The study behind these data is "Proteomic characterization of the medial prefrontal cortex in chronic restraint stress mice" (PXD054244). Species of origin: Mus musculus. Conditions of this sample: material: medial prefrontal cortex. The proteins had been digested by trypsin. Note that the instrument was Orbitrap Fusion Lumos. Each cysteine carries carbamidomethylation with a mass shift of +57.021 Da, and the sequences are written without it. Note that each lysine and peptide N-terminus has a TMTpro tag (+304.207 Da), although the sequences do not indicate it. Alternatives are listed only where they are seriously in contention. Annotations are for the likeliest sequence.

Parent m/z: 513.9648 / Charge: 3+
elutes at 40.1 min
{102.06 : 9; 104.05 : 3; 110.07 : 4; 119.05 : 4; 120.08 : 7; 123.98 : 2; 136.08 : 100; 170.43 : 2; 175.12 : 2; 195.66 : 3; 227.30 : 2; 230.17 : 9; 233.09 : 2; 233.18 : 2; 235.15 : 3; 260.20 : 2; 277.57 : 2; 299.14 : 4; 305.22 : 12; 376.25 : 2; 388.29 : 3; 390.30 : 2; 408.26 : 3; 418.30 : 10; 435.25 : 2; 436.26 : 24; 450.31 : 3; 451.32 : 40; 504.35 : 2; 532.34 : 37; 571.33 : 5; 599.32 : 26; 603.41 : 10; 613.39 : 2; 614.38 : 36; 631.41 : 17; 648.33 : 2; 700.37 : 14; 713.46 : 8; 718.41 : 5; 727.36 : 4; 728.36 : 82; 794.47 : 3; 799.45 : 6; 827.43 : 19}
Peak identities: 451.32 -> y1+ +K, 614.38 -> y2+ +Y, 713.46 -> y3+ +V, 436.26 -> b1+ +M, 599.32 -> b2+ +Y, 728.36 -> b3+ +E, 827.43 -> b4+ +V, 408.26 -> a1+, 571.33 -> a2+, 700.37 -> a3+, 102.06 -> immonium E, 104.05 -> immonium M, 136.08 -> immonium Y, 305.22 -> cleaved tag
Suggested sequence: MYEVVYK, very strong, 99%
Mods: only the fixed ones; Error: +4.0 ppm; Backbone bonds with an ion: 6 of 6; Source protein: Prenylcysteine oxidase 1 (Pcyox1, Q9CQF9); Organism: Mus musculus; Precursor neutral mass: 1538.873 Da; Residues the ladder does not order: none